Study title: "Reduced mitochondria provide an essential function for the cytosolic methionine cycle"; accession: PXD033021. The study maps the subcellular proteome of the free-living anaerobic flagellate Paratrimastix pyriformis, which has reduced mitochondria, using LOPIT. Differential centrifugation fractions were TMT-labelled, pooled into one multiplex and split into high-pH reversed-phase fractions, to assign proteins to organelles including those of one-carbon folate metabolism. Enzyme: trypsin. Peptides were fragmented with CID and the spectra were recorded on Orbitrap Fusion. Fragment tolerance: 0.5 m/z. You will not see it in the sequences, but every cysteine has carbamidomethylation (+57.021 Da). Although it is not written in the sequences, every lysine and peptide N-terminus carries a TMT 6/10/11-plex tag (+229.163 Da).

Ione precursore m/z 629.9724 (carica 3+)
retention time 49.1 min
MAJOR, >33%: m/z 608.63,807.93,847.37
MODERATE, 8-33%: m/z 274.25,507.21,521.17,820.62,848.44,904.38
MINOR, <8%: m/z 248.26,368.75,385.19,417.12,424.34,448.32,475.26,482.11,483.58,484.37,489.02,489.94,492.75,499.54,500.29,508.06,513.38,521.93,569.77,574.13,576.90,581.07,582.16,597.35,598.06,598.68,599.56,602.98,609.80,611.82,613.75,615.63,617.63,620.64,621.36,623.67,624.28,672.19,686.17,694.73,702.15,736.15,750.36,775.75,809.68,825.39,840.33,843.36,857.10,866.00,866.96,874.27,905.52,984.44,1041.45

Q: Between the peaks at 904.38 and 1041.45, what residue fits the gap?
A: Peak-to-peak difference 137.07; matches histidine (H), residue mass 137.06.

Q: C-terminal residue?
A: Arginine (R).

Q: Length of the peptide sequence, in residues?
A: It contains 14 residues.

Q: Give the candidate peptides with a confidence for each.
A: AM(ox)CQPAHPSYPEVR - 0.99

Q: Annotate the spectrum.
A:
274.25  y2
424.34  y7++
492.75  y8++
500.29  y4
521.17  b7++
569.77  b8++
576.90  y10++
750.36  y6
807.93  b12++
847.37  y7
848.44  y7 M+1
904.38  b6
905.52  b6 M+1
984.44  y8
1041.45  b7

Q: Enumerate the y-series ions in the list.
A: y2, y4, y6, y7, y8 and y10.

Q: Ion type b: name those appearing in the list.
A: b6, b7, b8 and b12.